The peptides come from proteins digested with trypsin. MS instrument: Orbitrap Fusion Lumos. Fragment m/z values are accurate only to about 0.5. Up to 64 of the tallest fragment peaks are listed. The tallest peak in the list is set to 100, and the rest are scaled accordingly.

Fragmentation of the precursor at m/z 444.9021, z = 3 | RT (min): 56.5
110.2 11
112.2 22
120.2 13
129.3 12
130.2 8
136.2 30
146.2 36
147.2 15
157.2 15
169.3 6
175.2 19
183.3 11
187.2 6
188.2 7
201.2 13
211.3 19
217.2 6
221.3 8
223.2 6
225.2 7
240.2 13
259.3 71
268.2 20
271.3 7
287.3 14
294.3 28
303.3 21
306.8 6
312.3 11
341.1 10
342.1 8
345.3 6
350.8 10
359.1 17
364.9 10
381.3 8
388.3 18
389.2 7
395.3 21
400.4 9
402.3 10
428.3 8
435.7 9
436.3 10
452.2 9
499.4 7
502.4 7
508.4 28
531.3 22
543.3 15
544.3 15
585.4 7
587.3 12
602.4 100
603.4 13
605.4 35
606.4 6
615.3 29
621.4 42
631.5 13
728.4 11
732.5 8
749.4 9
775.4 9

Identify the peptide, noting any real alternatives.
YGDHAAIPLTFK, 0.99

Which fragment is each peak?
y1 147.2
y2 294.3
y4 508.4
y5 605.4
y5^2 303.3
y9^2 499.4
b6 615.3
b7 728.4
b7^2 364.9
y3 or y7^2 395.3
imm(H) 110.2
imm(F) 120.2
imm(Y) 136.2
y5 isotope 606.4

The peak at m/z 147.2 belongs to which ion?
At m/z 147.2 the ion is y1, which denotes the last residue (K), charge 1+.

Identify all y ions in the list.
y1, y2, y4, y5 and y9.